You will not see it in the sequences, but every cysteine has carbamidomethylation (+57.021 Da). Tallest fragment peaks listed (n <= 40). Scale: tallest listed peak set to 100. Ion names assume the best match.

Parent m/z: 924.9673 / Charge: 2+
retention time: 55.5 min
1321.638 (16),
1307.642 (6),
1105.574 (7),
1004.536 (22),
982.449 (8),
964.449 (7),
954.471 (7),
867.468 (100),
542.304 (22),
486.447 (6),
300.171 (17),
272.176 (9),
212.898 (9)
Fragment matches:
| m/z | ion |
|---|---|
| 542.30 | y_5 |
| 867.47 | y_8 |
| 1004.54 | y_9 |
| 1105.57 | y_10 |
| 1321.64 | y_12 |
| 300.17 | b_2 |
| 982.45 | b_8 |
| 1307.64 | b_11 |
| 964.45 | b_8-H2O |
| 272.18 | a_2 |
| 954.47 | a_8 |
Top candidate: WLVESETHPVEPAAQR [high, 90%]
Chemical formula: C82H125N23O26 | Theoretical neutral mass: 1847.9166 Da | Precursor mass error: +1.9 ppm | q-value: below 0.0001 | Neutral mass: 1847.920 Da | Order not fixed by the main ion series: W1-L2, V3-E4, S5-E6, P9-E11, P12-R16

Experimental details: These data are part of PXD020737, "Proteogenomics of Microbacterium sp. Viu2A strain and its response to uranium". The specimen is from Microbacterium sp. Sample details: strain: Viu2A. Digestion enzyme: trypsin. Analysis was carried out on Q Exactive HF.